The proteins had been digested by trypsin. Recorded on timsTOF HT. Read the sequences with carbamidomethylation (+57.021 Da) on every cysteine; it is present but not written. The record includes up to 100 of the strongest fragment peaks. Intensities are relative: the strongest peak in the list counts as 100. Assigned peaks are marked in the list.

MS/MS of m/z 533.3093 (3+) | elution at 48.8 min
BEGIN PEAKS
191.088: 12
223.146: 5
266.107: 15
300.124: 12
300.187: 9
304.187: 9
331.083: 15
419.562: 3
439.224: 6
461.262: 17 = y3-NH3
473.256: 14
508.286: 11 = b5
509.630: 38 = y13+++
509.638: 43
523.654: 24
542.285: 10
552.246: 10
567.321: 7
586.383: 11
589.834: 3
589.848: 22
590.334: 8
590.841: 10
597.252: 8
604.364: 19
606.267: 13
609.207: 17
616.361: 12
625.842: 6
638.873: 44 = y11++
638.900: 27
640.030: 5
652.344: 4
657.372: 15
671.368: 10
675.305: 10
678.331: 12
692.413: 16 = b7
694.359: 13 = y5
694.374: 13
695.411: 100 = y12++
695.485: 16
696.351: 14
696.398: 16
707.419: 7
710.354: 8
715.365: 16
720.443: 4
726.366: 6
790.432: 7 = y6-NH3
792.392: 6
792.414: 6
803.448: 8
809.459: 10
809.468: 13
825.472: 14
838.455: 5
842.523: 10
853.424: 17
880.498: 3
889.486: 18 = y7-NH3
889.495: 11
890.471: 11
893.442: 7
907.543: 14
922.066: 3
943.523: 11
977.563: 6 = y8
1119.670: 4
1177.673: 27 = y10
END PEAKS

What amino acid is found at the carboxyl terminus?
Arginine [R].

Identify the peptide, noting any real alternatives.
{"AHLVSLAVLSEFRR": "very high"}